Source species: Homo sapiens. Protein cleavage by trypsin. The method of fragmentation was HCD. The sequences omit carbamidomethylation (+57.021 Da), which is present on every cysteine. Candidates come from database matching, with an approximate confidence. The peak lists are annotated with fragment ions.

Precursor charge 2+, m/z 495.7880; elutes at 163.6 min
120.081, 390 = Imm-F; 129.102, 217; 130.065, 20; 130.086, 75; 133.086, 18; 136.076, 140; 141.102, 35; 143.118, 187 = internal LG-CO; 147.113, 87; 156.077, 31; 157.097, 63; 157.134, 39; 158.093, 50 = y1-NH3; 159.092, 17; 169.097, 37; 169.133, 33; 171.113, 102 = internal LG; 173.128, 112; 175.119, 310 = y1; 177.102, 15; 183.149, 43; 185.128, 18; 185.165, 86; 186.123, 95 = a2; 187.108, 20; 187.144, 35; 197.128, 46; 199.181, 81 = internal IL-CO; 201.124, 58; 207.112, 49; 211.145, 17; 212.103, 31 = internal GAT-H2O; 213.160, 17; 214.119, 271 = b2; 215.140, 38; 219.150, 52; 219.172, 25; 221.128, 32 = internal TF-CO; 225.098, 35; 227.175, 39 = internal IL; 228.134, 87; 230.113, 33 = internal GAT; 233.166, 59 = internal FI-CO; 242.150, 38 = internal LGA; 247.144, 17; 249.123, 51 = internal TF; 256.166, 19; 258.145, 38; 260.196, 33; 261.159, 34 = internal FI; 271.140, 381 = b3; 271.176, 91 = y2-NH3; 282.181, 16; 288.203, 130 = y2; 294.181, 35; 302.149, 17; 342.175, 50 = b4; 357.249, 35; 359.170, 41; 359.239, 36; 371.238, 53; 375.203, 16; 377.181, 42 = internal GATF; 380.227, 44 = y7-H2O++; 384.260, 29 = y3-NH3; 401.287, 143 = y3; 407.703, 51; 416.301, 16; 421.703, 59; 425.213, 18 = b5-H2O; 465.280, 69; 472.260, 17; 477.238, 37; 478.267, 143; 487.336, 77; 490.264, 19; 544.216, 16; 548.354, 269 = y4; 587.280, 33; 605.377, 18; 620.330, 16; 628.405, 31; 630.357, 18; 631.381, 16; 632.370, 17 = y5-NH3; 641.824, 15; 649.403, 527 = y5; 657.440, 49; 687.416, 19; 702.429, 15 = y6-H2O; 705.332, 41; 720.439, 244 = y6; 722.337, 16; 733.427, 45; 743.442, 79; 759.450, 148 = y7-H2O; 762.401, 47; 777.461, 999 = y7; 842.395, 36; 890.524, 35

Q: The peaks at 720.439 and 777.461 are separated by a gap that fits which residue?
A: A gap of 57.022 fits glycine (G), residue mass 57.021.

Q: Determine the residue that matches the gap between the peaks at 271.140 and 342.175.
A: Difference 71.035, in line with alanine (A) (residue mass 71.037).

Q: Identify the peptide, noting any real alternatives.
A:
1) (+43.01)-GLGATFILR - 0.99